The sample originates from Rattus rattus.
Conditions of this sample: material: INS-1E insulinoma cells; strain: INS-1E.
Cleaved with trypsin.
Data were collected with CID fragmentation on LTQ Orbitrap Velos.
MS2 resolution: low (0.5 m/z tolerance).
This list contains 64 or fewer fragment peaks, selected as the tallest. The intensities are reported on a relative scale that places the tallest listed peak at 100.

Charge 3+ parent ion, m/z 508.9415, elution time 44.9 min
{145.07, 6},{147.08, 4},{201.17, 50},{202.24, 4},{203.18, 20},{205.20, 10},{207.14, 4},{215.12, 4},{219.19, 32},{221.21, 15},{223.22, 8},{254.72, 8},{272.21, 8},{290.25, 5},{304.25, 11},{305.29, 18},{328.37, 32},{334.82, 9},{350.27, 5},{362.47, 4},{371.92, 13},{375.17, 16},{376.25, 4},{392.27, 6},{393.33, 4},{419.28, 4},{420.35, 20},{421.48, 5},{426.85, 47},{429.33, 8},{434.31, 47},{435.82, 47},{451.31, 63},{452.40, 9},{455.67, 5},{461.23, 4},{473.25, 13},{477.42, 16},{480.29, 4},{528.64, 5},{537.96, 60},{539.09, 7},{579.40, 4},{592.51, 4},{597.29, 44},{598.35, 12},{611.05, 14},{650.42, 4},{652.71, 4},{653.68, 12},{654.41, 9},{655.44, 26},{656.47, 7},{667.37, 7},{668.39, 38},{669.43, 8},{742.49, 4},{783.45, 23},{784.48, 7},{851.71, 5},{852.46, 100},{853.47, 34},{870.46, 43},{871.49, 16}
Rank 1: [+304.2054]-EYADSFGK[+304.2054]
Posterior probability: 99%
Other contenders: -
Chemical formula: C55[13C]14H105N15[15N]2O21
Mass error: -3.6 ppm
Backbone bonds with an ion: 7 of 7
Protein match: Ethanolamine-phosphate cytidylyltransferase (Pcyt2, O88637)
Peak identities: 254.72 = y2^2 | 328.37 = y3^2 | 334.82 = b3^2 | 371.92 = y4^2 | 392.27 = b4^2 | 420.35 = y5-H2O^2 | 426.85 = b5-H2O^2 | 429.33 = y5^2 | 434.31 = b1 | 435.82 = b5^2 | 451.31 = y1 | 452.40 = y1 M+1 | 537.96 = b7^2 | 579.40 = b2-H2O | 597.29 = b2 | 598.35 = b2 M+1 | 650.42 = b3-H2O | 655.44 = y3 | 656.47 = y3 M+1 | 668.39 = b3 | 669.43 = b3 M+1 | 742.49 = y4 | 783.45 = b4 | 784.48 = b4 M+1 | 852.46 = b5-H2O | 853.47 = b5-H2O M+1 | 870.46 = b5 | 871.49 = b5 M+1